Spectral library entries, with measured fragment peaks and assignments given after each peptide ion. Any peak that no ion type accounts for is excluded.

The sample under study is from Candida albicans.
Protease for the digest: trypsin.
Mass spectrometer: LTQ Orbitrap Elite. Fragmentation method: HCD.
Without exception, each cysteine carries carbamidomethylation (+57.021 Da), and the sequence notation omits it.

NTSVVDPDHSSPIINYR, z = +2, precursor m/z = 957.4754
{1298.6565, 1.00} [y11] / {216.0992, 0.76} [b2] / {384.1899, 0.62} [b4-H2O] / {285.1210, 0.57} [b3-H2O] / {649.8325, 0.47} [y11++] / {1086.5769, 0.35} [y9] /
{110.0722, 0.35} [Imm-H] / {338.1843, 0.32} [y2] / {775.4509, 0.32} [y6] / {1413.6824, 0.31} [y12] / {862.4850, 0.22} [y7] / {402.2014, 0.20} [b4] /
{452.2278, 0.20} [y3] / {1512.7610, 0.20} [y13] / {640.8256, 0.17} [y11-H2O++] / {175.1199, 0.17} [y1] / {543.7917, 0.17} [y9++] / {707.8425, 0.16} [y12++ isotope] /
{707.3461, 0.15} [y12++] / {303.1320, 0.15} [b3] / {187.1088, 0.13} [int SV] / {188.1032, 0.13} [a2] / {756.8789, 0.12} [y13++]
Chance of being right: 0.99

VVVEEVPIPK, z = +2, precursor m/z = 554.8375
{171.1502, 1.00} [a2] / {244.1668, 0.81} [y2] / {129.1031, 0.58} [y1-H2O] / {199.1452, 0.56} [b2] / {147.1136, 0.45} [y1] / {454.3052, 0.35} [y4] /
{130.0871, 0.27} [y1-NH3] / {310.2140, 0.27} [int VPI] / {910.5316, 0.26} [y8] / {358.1627, 0.22} [int VEE] / {811.4598, 0.19} [y7] / {102.0560, 0.19} [Imm-E] /
{226.1561, 0.13} [y2-H2O]
Chance of being right: 0.99

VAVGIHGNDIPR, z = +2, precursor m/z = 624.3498
{808.4100, 1.00} [y7] / {671.3510, 0.85} [y6] / {404.7090, 0.80} [y7++] / {171.1138, 0.69} [b2] / {110.0722, 0.65} [Imm-H] / {385.2581, 0.56} [y3] /
{978.5159, 0.48} [y9] / {539.2969, 0.40} [y10++] / {143.1187, 0.38} [a2] / {327.2047, 0.34} [b4] / {272.1732, 0.34} [y2] / {175.1200, 0.30} [y1] /
{489.7624, 0.28} [y9++] / {574.8157, 0.25} [y11++] / {1077.5828, 0.17} [y10] / {255.1469, 0.16} [y2-NH3] / {863.4406, 0.16} [b9] / {341.2208, 0.14} [int AVGI] /
{424.1602, 0.14} [int HGND] / {228.1356, 0.13} [int AVG] / {270.1827, 0.13} [b3] / {921.4981, 0.11} [y8] / {577.3483, 0.09} [b6] / {461.2524, 0.08} [y8++] /
{549.3545, 0.08} [a6] / {195.0888, 0.07} [int HG]
Chance of being right: 0.99

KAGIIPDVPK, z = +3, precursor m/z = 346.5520
{244.1668, 1.00} [y2] / {213.0881, 0.54} [int PD] / {370.2468, 0.52} [b4] / {129.1031, 0.47} [y1-H2O] / {147.1136, 0.38} [y1] / {342.2519, 0.31} [a4] /
{555.3168, 0.23} [y5] / {278.1617, 0.18} [y5++] / {130.0871, 0.18} [y1-NH3] / {226.1561, 0.16} [y2-H2O] / {312.1570, 0.15} [int PDV] / {185.0931, 0.10} [int PD-CO] /
{455.3364, 0.09} [a5] / {458.2631, 0.09} [y4] / {257.1618, 0.08} [b3] / {101.1083, 0.06} [a1] / {409.2103, 0.06} [int PDVP] / {200.1409, 0.05} [b2] /
{242.1510, 0.05} [int AGI] / {183.1138, 0.05} [b2-NH3] / {325.2250, 0.05} [y3-H2O] / {483.3307, 0.05} [b5] / {240.1350, 0.04} [b3-NH3]
Chance of being right: 0.99

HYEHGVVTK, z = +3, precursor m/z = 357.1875
{110.0723, 1.00} [Imm-H] / {129.1032, 0.37} [y1-H2O] / {312.6317, 0.36} [b5++] / {284.1208, 0.30} [b4++] / {130.0872, 0.25} [y1-NH3] / {412.1633, 0.20} [b3-H2O] /
{147.1137, 0.19} [y1] / {248.1618, 0.17} [y2] / {362.1660, 0.15} [b6++] / {430.1745, 0.11} [b3] / {624.2568, 0.10} [b5] / {301.1310, 0.10} [b2] /
{136.0766, 0.08} [Imm-Y] / {723.3277, 0.07} [b6] / {347.2314, 0.06} [y3] / {503.3219, 0.05} [y5] / {273.1368, 0.05} [a2] / {230.1514, 0.05} [y2-H2O] /
{201.1246, 0.03} [int VT] / {695.3286, 0.03} [a6] / {294.1578, 0.03} [int HGV] / {157.0982, 0.03} [int GV] / {256.1670, 0.02} [int GVV] / {324.1331, 0.02} [int EHG] /
{173.1297, 0.02} [int VT-CO] / {195.0888, 0.02} [int HG]
Chance of being right: 0.99